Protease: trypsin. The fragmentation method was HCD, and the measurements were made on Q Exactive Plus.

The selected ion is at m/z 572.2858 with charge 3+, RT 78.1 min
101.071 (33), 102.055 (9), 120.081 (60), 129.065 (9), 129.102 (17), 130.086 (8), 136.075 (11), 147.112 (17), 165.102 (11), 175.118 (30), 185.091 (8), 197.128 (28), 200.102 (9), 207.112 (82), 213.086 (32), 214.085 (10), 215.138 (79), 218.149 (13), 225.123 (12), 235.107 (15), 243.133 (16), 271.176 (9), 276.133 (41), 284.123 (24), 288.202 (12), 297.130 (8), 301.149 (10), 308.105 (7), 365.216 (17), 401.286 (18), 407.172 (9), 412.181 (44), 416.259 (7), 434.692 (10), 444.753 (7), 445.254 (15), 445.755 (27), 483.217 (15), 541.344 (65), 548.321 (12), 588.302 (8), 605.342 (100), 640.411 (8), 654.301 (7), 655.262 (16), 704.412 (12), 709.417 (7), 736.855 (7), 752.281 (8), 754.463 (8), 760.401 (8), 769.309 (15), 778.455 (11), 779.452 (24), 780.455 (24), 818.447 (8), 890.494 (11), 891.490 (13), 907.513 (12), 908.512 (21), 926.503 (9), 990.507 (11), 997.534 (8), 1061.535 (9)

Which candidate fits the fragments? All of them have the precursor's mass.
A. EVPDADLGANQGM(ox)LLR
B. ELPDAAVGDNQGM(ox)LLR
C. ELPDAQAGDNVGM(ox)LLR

Answer C: ELPDAQAGDNVGM(ox)LLR. b and y ions with a match: 5 for A, 7 for B and 12 for C.

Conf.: near certain, 99%
Identified fragments:
* 101.071 = imm(Q)
* 102.055 = a_1
* 175.118 = y_1
* 215.138 = a_2
* 225.123 = b_2-H2O
* 243.133 = b_2
* 271.176 = y_2-NH3
* 284.123 = internal PDA
* 288.202 = y_2
* 401.286 = y_3
* 412.181 = internal PDAQ
* 483.217 = internal PDAQA
* 541.344 = y_5-CH4SO
* 548.321 = y_4
* 605.342 = y_5
* 640.411 = y_6-CH4SO
* 654.301 = b_6
* 704.412 = y_6
* 736.855 = y_14^2
* 818.447 = y_7
* 926.503 = y_9-CH4SO
* 990.507 = y_9
* 997.534 = y_10-CH4SO
* 1061.535 = y_10